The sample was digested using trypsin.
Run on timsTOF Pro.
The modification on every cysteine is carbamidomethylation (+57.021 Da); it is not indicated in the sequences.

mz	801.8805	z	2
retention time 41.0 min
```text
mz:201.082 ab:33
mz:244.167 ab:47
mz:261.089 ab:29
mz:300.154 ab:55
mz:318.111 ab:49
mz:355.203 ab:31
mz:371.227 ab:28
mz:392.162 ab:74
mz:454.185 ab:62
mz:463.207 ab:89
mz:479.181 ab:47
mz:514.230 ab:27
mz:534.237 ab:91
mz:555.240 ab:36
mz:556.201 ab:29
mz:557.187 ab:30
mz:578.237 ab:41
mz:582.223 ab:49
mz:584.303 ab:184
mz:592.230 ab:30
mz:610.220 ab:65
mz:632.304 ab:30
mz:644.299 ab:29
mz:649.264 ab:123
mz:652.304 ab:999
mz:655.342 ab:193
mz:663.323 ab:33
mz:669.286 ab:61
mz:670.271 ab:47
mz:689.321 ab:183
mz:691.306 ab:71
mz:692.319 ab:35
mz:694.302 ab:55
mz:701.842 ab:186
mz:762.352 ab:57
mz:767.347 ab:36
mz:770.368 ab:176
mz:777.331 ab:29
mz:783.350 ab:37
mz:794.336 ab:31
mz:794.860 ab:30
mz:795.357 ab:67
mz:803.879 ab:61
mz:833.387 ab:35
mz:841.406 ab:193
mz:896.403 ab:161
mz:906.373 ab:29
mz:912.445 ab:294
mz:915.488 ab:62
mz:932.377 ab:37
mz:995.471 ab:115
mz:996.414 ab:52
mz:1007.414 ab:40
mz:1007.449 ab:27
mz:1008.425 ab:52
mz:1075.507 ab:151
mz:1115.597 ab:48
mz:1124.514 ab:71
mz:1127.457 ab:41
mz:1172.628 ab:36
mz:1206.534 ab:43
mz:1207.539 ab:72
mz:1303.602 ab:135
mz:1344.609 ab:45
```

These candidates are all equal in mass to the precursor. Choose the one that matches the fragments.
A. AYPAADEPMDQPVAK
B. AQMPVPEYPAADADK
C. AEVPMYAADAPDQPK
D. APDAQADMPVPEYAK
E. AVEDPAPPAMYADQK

C

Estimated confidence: secure, 99%
Assignments: 244.167 is y2; 300.154 is b3; 355.203 is y3-17; 392.162 is int PMY; 534.237 is int PMYAA; 584.303 is y5; 649.264 is int PMYAAD; 652.304 is y12(2+); 655.342 is y6; 691.306 is b6; 701.842 is y13(2+); 762.352 is b7; 770.368 is y7; 833.387 is b8; 841.406 is y8; 912.445 is y9; 1075.507 is y10; 1206.534 is y11; 1303.602 is y12